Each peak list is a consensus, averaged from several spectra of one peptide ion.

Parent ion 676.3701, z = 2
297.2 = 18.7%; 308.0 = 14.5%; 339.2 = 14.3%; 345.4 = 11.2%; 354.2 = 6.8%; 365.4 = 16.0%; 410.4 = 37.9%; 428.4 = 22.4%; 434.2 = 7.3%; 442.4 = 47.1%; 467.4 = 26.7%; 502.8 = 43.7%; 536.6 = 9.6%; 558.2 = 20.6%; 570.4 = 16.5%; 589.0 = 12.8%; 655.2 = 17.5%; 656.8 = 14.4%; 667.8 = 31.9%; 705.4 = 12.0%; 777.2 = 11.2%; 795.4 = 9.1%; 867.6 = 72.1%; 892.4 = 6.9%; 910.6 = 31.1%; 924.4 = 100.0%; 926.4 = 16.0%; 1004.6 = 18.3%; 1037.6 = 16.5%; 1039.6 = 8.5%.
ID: AAATIGPNVDPAVR [99%]
Chemical formula: C58H98N18O19
Theoretical neutral mass: 1350.7256 Da
Cleavages seen: 5 of 13
Order not shown by the fragments: A1-T4, P7-D10, A12-R14
Explained peaks: 297.2 b4-H2O; 345.4 y3; 410.4 b5-H2O; 428.4 b5; 434.2 y8^2; 442.4 y4; 467.4 b6-H2O; 667.8 p-H2O^2; 867.6 y8; 892.4 b10-H2O; 910.6 b10; 1037.6 y10

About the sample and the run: organism=Danio rerio. Fragmented by CID. Fragments were measured at unit resolution, so match them within 0.5 m/z.